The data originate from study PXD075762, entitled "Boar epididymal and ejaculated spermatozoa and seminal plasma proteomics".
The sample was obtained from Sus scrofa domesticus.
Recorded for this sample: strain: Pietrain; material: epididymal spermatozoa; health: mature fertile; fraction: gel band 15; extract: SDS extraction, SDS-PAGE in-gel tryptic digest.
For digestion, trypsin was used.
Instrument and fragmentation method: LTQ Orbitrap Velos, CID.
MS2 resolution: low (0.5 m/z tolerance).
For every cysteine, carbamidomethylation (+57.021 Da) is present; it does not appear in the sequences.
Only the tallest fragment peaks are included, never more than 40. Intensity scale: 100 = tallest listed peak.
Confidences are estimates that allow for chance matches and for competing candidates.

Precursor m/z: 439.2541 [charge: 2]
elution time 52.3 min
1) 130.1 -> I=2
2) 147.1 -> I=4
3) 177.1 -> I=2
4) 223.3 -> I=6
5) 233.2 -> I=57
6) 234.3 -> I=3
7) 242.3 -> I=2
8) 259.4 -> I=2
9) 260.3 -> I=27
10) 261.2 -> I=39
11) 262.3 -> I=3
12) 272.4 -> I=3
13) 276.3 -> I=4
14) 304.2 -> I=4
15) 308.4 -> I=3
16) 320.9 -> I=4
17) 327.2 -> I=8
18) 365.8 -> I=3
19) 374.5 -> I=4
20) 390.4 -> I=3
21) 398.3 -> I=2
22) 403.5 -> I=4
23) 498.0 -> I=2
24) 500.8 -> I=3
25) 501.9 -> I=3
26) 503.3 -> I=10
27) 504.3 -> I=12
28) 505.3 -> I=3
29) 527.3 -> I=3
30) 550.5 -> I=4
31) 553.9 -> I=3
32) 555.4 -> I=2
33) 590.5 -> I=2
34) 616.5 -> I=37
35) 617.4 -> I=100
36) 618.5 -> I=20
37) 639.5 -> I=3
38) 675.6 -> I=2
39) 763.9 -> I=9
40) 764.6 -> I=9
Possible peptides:
  IMKMLNK (very likely, 95%)
Mods: none; Molecular formula: C38H72N10O9S2
Identified fragments:
130.1 y1-NH3
147.1 y1
261.2 y2
504.3 b4
616.5 y5-NH3
617.4 b5
618.5 b5 13C
764.6 y6